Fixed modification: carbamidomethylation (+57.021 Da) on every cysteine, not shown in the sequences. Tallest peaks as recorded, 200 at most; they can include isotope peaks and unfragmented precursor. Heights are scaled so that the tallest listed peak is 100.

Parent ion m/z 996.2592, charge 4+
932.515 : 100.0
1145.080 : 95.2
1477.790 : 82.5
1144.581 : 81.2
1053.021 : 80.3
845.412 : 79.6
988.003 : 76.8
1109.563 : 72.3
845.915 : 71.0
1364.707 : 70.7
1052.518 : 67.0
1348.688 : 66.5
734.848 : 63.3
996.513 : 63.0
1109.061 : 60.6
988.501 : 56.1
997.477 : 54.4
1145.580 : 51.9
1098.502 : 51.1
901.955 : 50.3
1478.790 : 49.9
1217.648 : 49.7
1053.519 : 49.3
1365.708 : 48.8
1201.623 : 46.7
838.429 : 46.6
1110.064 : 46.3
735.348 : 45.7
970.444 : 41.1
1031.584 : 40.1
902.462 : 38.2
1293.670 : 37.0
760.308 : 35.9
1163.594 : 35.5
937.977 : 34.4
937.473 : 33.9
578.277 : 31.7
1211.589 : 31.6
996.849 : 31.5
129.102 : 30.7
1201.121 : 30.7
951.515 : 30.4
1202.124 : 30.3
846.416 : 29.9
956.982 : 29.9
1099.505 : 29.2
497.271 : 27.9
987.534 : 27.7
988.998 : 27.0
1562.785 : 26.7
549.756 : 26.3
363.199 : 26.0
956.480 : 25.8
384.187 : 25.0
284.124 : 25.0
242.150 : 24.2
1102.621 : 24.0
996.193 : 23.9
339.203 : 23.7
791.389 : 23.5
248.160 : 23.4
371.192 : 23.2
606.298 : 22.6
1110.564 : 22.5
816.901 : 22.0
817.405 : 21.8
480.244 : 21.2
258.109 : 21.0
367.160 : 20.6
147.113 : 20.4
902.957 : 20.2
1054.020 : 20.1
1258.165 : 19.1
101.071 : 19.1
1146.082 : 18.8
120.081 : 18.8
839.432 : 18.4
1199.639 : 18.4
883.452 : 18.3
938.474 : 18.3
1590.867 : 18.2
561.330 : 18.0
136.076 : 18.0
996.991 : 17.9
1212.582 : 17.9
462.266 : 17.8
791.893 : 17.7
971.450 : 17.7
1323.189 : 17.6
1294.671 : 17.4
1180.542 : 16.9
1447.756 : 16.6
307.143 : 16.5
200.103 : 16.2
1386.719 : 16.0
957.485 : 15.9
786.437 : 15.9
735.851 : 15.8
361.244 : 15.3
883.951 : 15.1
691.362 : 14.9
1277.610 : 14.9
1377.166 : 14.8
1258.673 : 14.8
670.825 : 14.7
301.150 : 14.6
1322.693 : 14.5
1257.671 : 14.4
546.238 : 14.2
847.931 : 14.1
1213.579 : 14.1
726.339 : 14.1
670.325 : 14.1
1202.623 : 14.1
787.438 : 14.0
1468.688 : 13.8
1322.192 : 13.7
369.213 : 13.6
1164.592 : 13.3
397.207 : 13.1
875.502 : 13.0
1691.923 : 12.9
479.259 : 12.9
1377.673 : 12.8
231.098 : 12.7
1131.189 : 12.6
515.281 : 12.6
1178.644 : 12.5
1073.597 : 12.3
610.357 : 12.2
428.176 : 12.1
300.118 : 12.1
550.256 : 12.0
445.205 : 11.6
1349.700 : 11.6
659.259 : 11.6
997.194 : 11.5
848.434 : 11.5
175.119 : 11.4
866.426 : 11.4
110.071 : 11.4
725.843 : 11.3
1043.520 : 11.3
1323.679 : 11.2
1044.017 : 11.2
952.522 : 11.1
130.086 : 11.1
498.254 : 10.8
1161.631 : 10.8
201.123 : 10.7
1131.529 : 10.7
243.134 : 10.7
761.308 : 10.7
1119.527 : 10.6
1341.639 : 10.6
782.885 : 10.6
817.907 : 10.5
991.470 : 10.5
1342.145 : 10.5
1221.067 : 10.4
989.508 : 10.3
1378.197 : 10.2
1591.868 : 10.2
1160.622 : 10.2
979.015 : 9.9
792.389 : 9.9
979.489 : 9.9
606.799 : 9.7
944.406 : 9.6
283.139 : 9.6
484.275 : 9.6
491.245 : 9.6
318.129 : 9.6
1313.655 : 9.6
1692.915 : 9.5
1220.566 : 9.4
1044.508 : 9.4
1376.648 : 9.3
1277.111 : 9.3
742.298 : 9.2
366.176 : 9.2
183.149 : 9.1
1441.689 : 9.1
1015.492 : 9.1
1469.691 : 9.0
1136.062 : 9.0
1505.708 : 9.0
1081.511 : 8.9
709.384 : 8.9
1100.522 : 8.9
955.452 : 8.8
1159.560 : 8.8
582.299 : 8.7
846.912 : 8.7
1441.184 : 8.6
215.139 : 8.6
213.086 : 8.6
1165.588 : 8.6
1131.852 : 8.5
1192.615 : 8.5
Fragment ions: 147.11 [y1 +K] | 248.16 [y2 +T] | 361.24 [y3 +I] | 1073.60 [y9] | 816.90 [y14++] | 845.41 [y15++ +G] | 901.96 [y16++ +L] | 937.47 [y17++ +A] | 988.00 [y18++ +T] | 1052.52 [y19++ +E] | 1109.06 [y20++ +L] | 1144.58 [y21++ +A] | 1201.12 [y22++ +L] | 1257.67 [y23++ +L] | 1322.19 [y24++ +E] | 659.26 [b5] | 760.31 [b6 +T] | 970.44 [b8 +PI] | 1098.50 [b9 +Q] | 549.76 [b9++] | 1211.59 [b10 +L] | 606.30 [b10++] | 670.33 [b11++ +Q] | 1468.69 [b12 +E] | 734.85 [b12++] | 791.39 [b13++ +L] | 847.93 [b14++ +L] | 883.45 [b15++ +A] | 129.10 [y1-H2O] | 130.09 [y1-NH3] | 979.49 [y18-NH3++] | 1043.52 [y19-H2O++] | 1136.06 [y21-NH3++] | 1192.62 [y22-NH3++] | 742.30 [b6-H2O] | 725.84 [b12-H2O++] | 726.34 [b12-NH3++] | 231.10 [a2] | 215.14 [internal IT] | 242.15 [internal IQ] | 243.13 [internal EL] | 258.11 [internal QE] | 339.20 [internal PIQ] | 371.19 [internal LQE] | 484.28 [internal LQEL] | 709.38 [internal PIQLQE] | 101.07 [Imm-Q] | 550.26 [b9++ isotope] | 606.80 [b10++ isotope] | 670.83 [b11++ isotope] | 735.35 [b12++ isotope] | 735.85 [b12++ 2nd isotope] | 761.31 [b6 isotope] | 791.89 [b13++ isotope] | 792.39 [b13++ 2nd isotope] | 817.41 [y14++ isotope] | 817.91 [y14++ 2nd isotope] | 845.92 [y15++ isotope] | 846.42 [y15++ 2nd isotope] | 846.91 [y15++ 3rd isotope] | 848.43 [b14++ isotope] | 883.95 [b15++ isotope] | 902.46 [y16++ isotope] | 902.96 [y16++ 2nd isotope] | 937.98 [y17++ isotope] | 938.47 [y17++ 2nd isotope] | 971.45 [b8 isotope] | 988.50 [y18++ isotope] | 989.00 [y18++ 2nd isotope] | 989.51 [y18++ 3rd isotope] | 1044.02 [y19-H2O++ isotope] | 1053.02 [y19++ isotope] | 1053.52 [y19++ 2nd isotope] | 1054.02 [y19++ 3rd isotope] | 1099.51 [b9 isotope] | 1109.56 [y20++ isotope] | 1110.06 [y20++ 2nd isotope] | 1110.56 [y20++ 3rd isotope] | 1145.08 [y21++ isotope] | 1145.58 [y21++ 2nd isotope] | 1146.08 [y21++ 3rd isotope] | 1201.62 [y22++ isotope] | 1202.12 [y22++ 2nd isotope] | 1202.62 [y22++ 3rd isotope] | 1212.58 [b10 isotope] | 1213.58 [b10 2nd isotope] | 1258.17 [y23++ isotope] | 1258.67 [y23++ 2nd isotope] | 1322.69 [y24++ isotope] | 1323.19 [y24++ 2nd isotope] | 1323.68 [y24++ 3rd isotope] | 1469.69 [b12 isotope]
Rank 1: EEREDTPIQLQELLALETALGGQCVDRQEVAEITK [confident]
Molecular formula: C168H281N47O62S
Mass error: +1.9 ppm
Bond coverage: 20 of 34
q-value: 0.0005
Protein match: Telethonin (TCAP, O15273)
Position in protein: 104-138
Species: Homo sapiens
Stretches of unproven order: E1-D5, P7-I8, G22-D26, R27-E32

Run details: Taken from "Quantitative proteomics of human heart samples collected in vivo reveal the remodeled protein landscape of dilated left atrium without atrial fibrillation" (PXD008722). Organism(s): Homo sapiens. Conditions of this sample: material: right atrium biopsy; clinical group: mitral valve regurgitation; fraction: 4. The proteins had been digested by trypsin. Data were collected with HCD fragmentation on Q Exactive.